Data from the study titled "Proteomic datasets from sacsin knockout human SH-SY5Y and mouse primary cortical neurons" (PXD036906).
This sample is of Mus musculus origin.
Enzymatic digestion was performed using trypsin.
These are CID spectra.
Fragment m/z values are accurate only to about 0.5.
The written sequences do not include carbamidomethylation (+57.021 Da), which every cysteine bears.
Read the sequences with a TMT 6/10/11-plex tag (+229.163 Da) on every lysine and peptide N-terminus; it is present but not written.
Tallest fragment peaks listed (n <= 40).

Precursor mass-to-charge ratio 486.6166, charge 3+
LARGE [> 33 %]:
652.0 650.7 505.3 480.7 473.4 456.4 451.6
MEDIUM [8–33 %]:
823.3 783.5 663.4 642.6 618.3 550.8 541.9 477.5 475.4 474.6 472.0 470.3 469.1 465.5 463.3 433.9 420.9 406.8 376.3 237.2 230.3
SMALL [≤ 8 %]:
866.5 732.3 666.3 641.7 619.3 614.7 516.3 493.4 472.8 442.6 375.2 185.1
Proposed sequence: RFFCLEK
Reliability: 0.99
Elemental formula: C62[13C]8H110N14[15N]2O15S
Precursor mass error: +0.9 ppm
Explained intensity: 26%
Backbone bonds with an ion: 4 of 6
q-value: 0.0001
Fragment annotation:
376.3: y1
420.9: b4^2+
463.3: y5^2+
477.5: b5^2+
480.7: precursor-18^3+
505.3: y2
516.3: b2-17
541.9: b6^2+
618.3: y3
619.3: y3 13C
663.4: b3-17